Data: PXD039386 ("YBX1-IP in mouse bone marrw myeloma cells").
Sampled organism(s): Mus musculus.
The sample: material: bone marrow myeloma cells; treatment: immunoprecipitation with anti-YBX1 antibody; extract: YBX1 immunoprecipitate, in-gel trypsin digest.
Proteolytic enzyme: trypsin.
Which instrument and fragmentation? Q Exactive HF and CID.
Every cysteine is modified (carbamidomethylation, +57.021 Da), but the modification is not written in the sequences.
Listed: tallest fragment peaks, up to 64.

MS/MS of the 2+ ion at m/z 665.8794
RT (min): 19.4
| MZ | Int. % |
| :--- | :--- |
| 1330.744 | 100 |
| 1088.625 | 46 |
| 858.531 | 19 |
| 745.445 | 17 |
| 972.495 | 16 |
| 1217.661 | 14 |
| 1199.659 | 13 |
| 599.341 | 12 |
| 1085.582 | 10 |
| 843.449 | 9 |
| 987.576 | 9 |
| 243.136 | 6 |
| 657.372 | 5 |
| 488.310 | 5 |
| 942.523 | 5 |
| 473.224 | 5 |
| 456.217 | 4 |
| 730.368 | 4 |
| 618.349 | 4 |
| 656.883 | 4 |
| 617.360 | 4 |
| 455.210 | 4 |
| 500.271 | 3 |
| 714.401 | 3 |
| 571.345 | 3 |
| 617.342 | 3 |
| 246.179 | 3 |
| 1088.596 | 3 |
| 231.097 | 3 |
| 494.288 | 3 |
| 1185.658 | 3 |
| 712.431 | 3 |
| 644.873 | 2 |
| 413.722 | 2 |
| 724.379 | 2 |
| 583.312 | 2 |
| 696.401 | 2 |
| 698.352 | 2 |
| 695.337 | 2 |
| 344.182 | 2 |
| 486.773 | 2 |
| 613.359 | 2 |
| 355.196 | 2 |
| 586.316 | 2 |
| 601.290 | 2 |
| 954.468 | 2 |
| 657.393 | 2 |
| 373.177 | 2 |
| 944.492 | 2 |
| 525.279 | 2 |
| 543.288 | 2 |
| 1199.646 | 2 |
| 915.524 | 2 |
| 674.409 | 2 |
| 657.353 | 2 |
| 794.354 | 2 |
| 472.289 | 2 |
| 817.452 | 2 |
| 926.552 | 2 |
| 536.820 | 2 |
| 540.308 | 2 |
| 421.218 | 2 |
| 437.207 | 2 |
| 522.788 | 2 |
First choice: IETELKEELVK (99%)
Formula: C59H103N13O21
Calculated mass: 1329.7391 Da
Error: +3.8 ppm
Cleavages seen: 9 of 10
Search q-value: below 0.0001
Source protein: Chromosome-associated kinesin KIF4 (Kif4, P33174)
Protein positions: 913-923
Organism: Mus musculus
Precursor neutral mass: 1329.744 Da
Residues the ladder does not order: V10-K11
Peak assignments: 231.097 (internal ET), 243.136 (b2), 246.179 (y2), 344.182 (b3), 455.210 (b4-H2O), 473.224 (b4), 488.310 (y4), 494.288 (y8 2+), 500.271 (internal ELKE), 543.288 (b9 2+), 586.316 (b5), 599.341 (y5-H2O), 617.342 (y5), 656.883 (precursor-H2O 2+), 657.372 (precursor-NH3 2+), 696.401 (b6-H2O), 714.401 (b6), 745.445 (y6), 843.449 (b7), 858.531 (y7), 944.492 (a8), 954.468 (b8-H2O), 972.495 (b8), 987.576 (y8), 1085.582 (b9), 1088.625 (y9), 1199.646 (y10-H2O), 1217.661 (y10), 1330.744 (precursor)